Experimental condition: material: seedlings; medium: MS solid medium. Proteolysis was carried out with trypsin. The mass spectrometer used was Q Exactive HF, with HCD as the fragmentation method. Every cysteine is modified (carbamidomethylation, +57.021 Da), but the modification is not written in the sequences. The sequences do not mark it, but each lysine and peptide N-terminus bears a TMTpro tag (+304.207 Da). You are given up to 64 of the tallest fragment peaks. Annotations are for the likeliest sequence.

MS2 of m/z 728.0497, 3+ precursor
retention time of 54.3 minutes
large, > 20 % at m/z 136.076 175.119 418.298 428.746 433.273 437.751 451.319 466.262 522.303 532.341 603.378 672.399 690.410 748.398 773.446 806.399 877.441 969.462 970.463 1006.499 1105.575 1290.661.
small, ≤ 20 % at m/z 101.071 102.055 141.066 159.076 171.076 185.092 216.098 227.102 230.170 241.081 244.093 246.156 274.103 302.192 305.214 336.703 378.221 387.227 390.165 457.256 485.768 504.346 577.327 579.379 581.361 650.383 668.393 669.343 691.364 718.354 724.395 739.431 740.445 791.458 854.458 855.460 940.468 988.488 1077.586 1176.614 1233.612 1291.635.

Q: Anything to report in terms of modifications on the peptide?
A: Modifications to report: none.

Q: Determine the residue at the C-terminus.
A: Arginine, R.

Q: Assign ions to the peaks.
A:
175.119	y1 +R
246.156	y2 +A
522.303	y4 +YL
748.398	y6 +PE
877.441	y7 +E
1233.612	y11
433.273	b2 +GA
532.341	b3 +V
603.378	b4 +A
690.410	b5 +S
791.458	b6 +T
1077.586	b10
672.399	b5-H2O
773.446	b6-H2O
504.346	a3
141.066	int AS-H2O
159.076	int AS
216.098	int TGG
227.102	int EP
390.165	int PEY
102.055	imm. E
136.076	imm. Y
305.214	cleaved tag

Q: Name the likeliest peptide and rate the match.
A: GAVASTTGGAVEEPEYLAR
Assignment confidence: firm, 99%

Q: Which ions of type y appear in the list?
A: y1, y2, y4, y6, y7 and y11.